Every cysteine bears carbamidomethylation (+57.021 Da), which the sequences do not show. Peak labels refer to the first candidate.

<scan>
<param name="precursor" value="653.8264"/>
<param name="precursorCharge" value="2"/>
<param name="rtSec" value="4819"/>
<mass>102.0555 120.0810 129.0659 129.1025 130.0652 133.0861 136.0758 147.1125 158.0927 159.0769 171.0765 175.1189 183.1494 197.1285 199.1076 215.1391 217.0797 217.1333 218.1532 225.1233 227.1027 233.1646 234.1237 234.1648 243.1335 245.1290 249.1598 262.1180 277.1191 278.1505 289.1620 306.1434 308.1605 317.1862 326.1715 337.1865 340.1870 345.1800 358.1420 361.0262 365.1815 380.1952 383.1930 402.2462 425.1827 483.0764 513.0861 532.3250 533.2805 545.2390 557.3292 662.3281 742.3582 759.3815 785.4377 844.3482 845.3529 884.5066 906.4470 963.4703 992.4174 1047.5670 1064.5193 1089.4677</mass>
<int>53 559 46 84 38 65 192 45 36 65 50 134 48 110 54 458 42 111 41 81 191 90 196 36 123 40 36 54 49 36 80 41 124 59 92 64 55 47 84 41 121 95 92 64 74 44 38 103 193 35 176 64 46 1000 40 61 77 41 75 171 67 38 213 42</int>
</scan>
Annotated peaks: 175.1189 is y(1) +R, 289.1620 is y(3) +GG, 402.2462 is y(4) +L, 533.2805 is y(5) +M, 662.3281 is y(6) +E, 759.3815 is y(7) +P, 380.1952 is y(7) 2+, 906.4470 is y(8) +F, 963.4703 is y(9) +G, 1064.5193 is y(10) +T, 243.1335 is b(2) +EL, 158.0927 is y(1)-NH3, 742.3582 is y(7)-NH3, 225.1233 is b(2)-H2O, 326.1715 is b(3)-H2O, 383.1930 is b(4)-H2O, 102.0555 is a(1), 215.1391 is a(2), 159.0769 is internal-TG, 199.1076 is internal-PE-CO, 217.1333 is internal-FP-CO, 227.1027 is internal-PE, 245.1290 is internal-FP, 306.1434 is internal-TGF, 358.1420 is internal-PEM, 120.0810 is immonium F
Candidate sequences:
1) ELTGFPEMLGGR (very strong)
Modified residues: none | Precursor mass error: -0.4 ppm | Backbone bonds with an ion: 9 of 11 | From protein: Bifunctional purine biosynthesis protein ATIC (ATIC, P31939) | Protein positions: 53-64 | Species: Homo sapiens | Measured neutral mass: 1305.638 Da

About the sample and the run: The sample comes from Homo sapiens. Sample details: material: primary macrophages; treatment: influenza A virus infection (H3N2 Udorn); time: 6 h; extract: phosphopeptide enrichment (iron affinity); method: Q Exactive positive DDA top10 HCD, 110 min gradient. Tandem mass spectra were obtained by HCD.